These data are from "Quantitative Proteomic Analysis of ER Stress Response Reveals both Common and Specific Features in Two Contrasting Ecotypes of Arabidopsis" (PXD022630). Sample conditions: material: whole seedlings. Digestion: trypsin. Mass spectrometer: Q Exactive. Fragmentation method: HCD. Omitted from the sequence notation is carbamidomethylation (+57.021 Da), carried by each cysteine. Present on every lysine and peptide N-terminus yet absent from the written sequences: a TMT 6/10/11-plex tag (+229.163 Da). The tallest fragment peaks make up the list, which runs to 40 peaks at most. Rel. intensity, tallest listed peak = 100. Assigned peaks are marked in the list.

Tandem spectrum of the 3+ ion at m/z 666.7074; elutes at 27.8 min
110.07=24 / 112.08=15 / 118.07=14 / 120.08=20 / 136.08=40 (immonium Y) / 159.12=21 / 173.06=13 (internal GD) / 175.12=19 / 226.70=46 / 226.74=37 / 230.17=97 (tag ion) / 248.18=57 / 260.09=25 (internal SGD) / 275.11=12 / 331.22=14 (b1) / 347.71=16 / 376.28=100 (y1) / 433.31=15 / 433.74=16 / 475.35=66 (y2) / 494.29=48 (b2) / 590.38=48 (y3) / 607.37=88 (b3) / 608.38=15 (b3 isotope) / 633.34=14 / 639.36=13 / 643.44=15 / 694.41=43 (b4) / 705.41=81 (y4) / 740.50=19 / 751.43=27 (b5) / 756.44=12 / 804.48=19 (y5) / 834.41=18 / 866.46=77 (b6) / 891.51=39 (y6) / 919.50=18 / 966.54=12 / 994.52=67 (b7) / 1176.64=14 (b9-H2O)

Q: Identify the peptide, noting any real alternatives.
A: {"TYISGDQLSVDDVK": "firm"}

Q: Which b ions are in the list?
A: b1, b2, b3, b4, b5, b6 and b7.

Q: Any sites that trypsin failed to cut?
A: None present.

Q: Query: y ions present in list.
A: y1, y2, y3, y4, y5 and y6.

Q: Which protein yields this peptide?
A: Elongation factor 1-beta 1 (At5g12110, Q84WM9), residues 25 to 38 (not unique: other genes encoding it, 4).